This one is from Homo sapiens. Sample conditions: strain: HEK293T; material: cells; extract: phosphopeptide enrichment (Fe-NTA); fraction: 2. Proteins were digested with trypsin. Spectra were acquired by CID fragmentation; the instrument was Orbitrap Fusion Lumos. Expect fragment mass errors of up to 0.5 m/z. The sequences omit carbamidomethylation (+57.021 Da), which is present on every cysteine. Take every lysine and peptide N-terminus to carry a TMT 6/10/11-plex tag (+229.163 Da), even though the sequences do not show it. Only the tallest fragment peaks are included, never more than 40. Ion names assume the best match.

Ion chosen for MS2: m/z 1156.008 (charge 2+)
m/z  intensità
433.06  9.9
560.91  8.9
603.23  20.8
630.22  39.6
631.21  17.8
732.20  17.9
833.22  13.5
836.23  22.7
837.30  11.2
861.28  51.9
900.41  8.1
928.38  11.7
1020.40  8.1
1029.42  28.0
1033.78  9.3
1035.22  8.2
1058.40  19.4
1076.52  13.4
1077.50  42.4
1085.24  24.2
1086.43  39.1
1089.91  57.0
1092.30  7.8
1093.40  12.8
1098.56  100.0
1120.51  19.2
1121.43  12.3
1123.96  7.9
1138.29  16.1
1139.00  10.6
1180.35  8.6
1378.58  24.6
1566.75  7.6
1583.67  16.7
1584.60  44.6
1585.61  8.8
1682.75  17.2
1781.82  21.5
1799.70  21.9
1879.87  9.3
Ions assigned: 433.06: y3, 1058.40: y8-NH3, 1583.67: y14-H3PO4, 836.23: b5-H2O, 630.22: b3 or y10++
Possible sequences:
  ERDHSPTPSVFNS[+79.9663]DEER [40%]
  ERDHSPTPS[+79.9663]VFNSDEER [30%]
  ERDHS[+79.9663]PTPSVFNSDEER [10%]
  ERDHSPT[+79.9663]PSVFNSDEER [10%]
Source protein: Pre-mRNA 3'-end-processing factor FIP1 (FIP1L1, Q6UN15)
Residues: 488-504
Measured neutral mass: 2310.001 Da